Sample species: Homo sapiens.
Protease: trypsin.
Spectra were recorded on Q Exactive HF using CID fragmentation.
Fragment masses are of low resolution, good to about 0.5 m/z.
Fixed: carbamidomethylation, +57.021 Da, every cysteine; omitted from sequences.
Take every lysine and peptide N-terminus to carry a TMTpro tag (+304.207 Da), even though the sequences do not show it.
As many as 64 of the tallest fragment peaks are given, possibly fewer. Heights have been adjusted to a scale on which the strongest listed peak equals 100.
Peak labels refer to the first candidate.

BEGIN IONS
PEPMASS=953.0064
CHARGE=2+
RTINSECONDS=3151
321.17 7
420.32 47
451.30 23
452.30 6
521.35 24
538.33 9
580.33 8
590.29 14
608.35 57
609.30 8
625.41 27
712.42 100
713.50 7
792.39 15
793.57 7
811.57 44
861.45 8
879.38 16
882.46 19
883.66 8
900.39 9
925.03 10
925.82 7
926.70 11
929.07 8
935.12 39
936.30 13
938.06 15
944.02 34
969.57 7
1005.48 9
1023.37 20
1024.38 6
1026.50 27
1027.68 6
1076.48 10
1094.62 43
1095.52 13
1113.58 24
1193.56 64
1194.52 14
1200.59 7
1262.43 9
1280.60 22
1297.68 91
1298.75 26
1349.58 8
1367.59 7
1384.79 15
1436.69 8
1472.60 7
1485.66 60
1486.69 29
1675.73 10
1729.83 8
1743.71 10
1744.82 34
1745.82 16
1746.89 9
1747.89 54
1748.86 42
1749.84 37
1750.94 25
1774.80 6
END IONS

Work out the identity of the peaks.
420.32 b1 | 451.30 y1 | 452.30 y1 iso1 | 521.35 b2 or y2-17 | 538.33 y2 | 580.33 a3 | 590.29 b3-18 | 608.35 b3 | 609.30 b3 iso1 | 625.41 y3 | 712.42 y4 | 713.50 y4 iso1 | 792.39 b5 | 793.57 b5 iso1 | 811.57 y5 | 861.45 b6-18 | 879.38 b6 | 882.46 y6 | 944.02 precursor-18^2+ | 969.57 y7 | 1005.48 b8-18 | 1023.37 b8 | 1024.38 b8 iso1 | 1026.50 y8 | 1027.68 y8 iso1 | 1076.48 b9-18 | 1094.62 b9 | 1095.52 b9 iso1 | 1113.58 y9 | 1193.56 b10 | 1194.52 b10 iso1 | 1200.59 y10 | 1280.60 b11 | 1297.68 y11 | 1298.75 y11 iso1 | 1349.58 b12-18 | 1384.79 y12 | 1436.69 b13-18 | 1485.66 y13 | 1486.69 y13 iso1

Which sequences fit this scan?
DTSPSSGSAVSSSK
Confidence: 0.99

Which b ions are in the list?
b1, b3, b5, b6, b8, b9, b10 and b11.